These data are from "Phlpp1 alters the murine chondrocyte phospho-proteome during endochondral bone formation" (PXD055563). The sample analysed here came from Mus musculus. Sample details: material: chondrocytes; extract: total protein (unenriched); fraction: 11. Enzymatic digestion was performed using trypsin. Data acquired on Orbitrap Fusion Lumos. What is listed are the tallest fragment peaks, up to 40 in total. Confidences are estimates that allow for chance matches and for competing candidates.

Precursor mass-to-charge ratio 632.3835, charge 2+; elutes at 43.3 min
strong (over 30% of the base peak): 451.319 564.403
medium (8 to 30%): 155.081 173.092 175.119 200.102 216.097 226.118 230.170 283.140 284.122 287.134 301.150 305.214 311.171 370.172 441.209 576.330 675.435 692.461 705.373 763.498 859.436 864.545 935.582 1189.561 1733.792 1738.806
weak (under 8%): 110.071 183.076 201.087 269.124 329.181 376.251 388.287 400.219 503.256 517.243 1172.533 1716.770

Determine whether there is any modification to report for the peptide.
Yes, the peptide carries a TMTpro tag on K9.

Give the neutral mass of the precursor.
1262.752 Da. Working: subtract the proton mass 1.00728 from the m/z, then multiply by 2.

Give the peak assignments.
155.081,int AT-18
173.092,int AT
200.102,int QA
216.097,int SQ
269.124,int SQA-18
283.140,int QAT-18
287.134,int SQA
301.150,int QAT
305.214,cleaved tag
311.171,b3-18
329.181,b3
400.219,b4
451.319,y1
564.403,y2
675.435,y3-17
692.461,y3
763.498,y4
864.545,y5
935.582,y6

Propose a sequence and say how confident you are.
* ISQATAQIK(+304.21) (99%)

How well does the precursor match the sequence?
The expected m/z is 632.3832, making the error +0.4 ppm.

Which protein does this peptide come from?
Syntaxin-12 (Stx12, Q9ER00), residues 36 to 44.

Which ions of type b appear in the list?
b3 and b4.